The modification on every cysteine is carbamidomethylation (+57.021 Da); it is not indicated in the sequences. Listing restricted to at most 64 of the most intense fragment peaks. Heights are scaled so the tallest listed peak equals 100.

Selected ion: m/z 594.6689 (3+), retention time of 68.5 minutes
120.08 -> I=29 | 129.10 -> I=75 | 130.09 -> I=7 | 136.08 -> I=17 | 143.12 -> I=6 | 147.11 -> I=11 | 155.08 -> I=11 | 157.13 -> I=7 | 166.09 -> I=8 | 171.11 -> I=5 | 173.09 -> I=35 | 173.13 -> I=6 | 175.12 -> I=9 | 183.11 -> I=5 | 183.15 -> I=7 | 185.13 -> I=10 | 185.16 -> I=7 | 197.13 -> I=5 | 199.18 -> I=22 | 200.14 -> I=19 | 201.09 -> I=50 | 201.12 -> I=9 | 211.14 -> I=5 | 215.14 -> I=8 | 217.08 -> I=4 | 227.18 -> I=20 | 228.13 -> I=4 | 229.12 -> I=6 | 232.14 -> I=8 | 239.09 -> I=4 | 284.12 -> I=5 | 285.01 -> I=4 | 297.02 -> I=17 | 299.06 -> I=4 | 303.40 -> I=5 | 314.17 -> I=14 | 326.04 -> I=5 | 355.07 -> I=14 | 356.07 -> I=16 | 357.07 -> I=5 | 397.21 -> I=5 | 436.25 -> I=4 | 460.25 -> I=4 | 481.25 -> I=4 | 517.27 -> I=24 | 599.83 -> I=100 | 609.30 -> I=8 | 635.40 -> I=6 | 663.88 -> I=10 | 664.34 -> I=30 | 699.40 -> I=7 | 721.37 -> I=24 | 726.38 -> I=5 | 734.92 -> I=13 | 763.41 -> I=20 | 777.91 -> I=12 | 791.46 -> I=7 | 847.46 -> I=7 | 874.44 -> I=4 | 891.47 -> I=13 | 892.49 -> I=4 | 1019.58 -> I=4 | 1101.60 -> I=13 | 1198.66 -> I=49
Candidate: AELAAKPPIQVFGVEGR
Chance of being right: 99%
Modifications: none
Elemental formula: C81H132N22O23
Calculated mass: 1780.9836 Da
Error: +0.7 ppm
Intensity explained: 57%
Cleavages seen: 13 of 16
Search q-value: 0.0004
Organism: Stylophora pistillata
Measured neutral mass: 1780.985 Da
Peptide ends: one end was not made by the enzyme
Order taken from the database: A1-E2, P8-I9, V14-E15
Fragment annotation: y11++ at 599.83 | b2 at 201.09 | y11 at 1198.66 | a2 at 173.09 | y6 at 664.34 | Imm-F at 120.08 | y5 at 517.27 | y7 at 763.41 | internal AK at 200.14 | b3 at 314.17 | y10 at 1101.60 | y14++ at 734.92 | y8 at 891.47 | y12++ at 663.88 | internal LA at 185.13 | y1 at 175.12 | y2 at 232.14 | y16-NH3++ at 847.46 | y15++ at 791.46 | internal PI-CO at 183.15 | y13++ at 699.40 | internal LA-CO at 157.13 | internal VE at 229.12 | internal PI at 211.14 | internal QV at 228.13 | b10 at 1019.58 | y4 at 460.25 | y8-NH3 at 874.44

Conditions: Protease: trypsin. The method of fragmentation was HCD.